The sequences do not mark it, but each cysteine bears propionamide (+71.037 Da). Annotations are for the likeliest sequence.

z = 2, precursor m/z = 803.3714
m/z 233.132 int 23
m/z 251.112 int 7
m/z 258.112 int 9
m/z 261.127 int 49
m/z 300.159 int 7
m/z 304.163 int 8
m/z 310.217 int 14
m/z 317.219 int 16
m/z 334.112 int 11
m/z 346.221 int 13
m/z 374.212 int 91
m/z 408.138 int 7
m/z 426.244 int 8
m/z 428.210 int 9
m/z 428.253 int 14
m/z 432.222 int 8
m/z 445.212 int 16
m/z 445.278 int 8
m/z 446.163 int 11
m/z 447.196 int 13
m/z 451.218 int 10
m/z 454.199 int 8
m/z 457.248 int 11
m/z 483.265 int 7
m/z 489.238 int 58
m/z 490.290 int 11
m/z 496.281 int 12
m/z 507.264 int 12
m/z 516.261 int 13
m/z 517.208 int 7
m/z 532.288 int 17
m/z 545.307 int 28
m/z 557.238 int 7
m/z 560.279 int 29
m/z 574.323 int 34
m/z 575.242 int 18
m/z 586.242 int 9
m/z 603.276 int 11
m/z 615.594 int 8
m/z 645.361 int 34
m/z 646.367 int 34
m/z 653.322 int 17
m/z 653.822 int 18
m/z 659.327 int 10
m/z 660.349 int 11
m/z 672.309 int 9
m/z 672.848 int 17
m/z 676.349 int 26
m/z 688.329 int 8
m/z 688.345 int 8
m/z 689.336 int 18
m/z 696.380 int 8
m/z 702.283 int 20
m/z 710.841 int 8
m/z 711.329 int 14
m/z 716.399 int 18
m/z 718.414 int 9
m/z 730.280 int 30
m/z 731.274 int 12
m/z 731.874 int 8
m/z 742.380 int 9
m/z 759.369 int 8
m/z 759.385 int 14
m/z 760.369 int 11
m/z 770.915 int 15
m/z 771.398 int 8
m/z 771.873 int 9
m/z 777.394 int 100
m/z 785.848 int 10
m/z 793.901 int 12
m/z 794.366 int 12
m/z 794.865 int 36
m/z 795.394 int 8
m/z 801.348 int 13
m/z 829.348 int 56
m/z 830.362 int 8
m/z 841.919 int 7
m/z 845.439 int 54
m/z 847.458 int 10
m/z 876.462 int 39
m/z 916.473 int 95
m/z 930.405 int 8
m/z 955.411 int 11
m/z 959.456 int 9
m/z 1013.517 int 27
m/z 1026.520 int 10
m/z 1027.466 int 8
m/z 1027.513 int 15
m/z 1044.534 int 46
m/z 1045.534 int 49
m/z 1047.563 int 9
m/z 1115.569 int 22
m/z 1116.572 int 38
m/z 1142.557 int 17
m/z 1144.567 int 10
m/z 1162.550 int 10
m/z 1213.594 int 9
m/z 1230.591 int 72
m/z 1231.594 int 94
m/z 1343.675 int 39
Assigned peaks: 304.163: y2 | 432.222: y3 | 446.163: b4-H2O | 507.264: y8 2+ | 545.307: y4 | 653.322: y10 2+ | 653.822: y10 2+ 13C | 659.327: y5-NH3 | 676.349: y5 | 702.283: a6 | 710.841: y11 2+ | 730.280: b6 | 759.385: y6-H2O | 760.369: y6-NH3 | 777.394: y6 | 794.366: precursor-H2O 2+ | 794.865: precursor-NH3 2+ | 829.348: b7 | 876.462: y7 | 930.405: b8 | 1013.517: y8 | 1142.557: y9
Candidate: GQDYEHVTMLQER
Confidence in the match: 99%
Calculated monoisotopic mass: 1604.7253 Da
Precursor mass error: +1.8 ppm
Backbone bonds with an ion: 10 of 12
Source protein: Spectrin beta chain, non-erythrocytic 1 (SPTBN1, Q01082)
Residues: 1727-1739
Measured neutral mass: 1604.728 Da
Specificity: one end was not made by the enzyme

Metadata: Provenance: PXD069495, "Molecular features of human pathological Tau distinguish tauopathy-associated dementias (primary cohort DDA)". Sample species: Homo sapiens. Recorded for this sample: material: cerebral cortex; clinical group: chronic traumatic encephalopathy; extract: sarkosyl-insoluble fraction. For digestion, trypsin was used. The instrument was timsTOF Pro.